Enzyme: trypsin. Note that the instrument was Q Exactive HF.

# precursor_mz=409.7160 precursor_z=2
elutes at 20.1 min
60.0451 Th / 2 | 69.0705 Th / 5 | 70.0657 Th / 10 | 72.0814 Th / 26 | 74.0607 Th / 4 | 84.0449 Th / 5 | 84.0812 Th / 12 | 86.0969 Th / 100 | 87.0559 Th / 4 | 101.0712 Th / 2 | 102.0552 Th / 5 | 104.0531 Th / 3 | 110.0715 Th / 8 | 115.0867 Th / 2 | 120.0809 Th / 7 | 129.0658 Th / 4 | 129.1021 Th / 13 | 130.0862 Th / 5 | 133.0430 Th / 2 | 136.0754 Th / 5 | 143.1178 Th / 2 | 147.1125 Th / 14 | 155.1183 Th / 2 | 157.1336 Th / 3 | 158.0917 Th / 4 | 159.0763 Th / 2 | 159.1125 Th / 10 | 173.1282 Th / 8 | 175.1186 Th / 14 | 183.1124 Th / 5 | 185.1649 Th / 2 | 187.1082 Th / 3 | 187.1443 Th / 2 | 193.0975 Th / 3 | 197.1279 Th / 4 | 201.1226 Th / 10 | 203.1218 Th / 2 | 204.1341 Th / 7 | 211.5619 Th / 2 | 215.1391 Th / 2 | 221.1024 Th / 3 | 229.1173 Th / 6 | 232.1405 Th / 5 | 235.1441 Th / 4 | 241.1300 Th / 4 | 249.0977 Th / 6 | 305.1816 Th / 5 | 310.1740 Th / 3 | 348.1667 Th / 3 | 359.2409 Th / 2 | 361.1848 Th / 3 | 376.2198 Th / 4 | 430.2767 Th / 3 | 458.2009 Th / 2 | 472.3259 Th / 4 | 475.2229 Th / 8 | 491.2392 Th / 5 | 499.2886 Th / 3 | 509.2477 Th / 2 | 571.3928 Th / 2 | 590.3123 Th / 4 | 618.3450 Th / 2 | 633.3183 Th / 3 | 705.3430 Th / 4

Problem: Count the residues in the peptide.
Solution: A total of 8 residues.

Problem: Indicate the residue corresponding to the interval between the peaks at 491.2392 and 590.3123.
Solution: The residue matching the gap of 99.0731 is valine (V), residue mass 99.0684.

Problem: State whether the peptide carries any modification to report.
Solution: No, there is none to report.

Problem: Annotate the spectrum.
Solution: 147.1125 y1 +K, 204.1341 y2 +G, 305.1816 y3 +T, 376.2198 y4 +A, 491.2392 y5 +D, 590.3123 y6 +V, 705.3430 y7 +D, 229.1173 b2 +ID, 129.1021 y1-H2O, 130.0862 y1-NH3, 187.1082 y2-NH3, 310.1740 b3-H2O, 201.1226 a2, 159.0763 internal TG, 72.0814 imm(V), 74.0607 imm(T), 84.0812 imm(K-NH3), 86.0969 imm(L/I)

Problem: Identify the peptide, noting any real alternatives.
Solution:
- IDVDATGK (very strong, 99%)

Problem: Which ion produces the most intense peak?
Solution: m/z 86.0969 = imm(L/I); the immonium ion of leucine or isoleucine.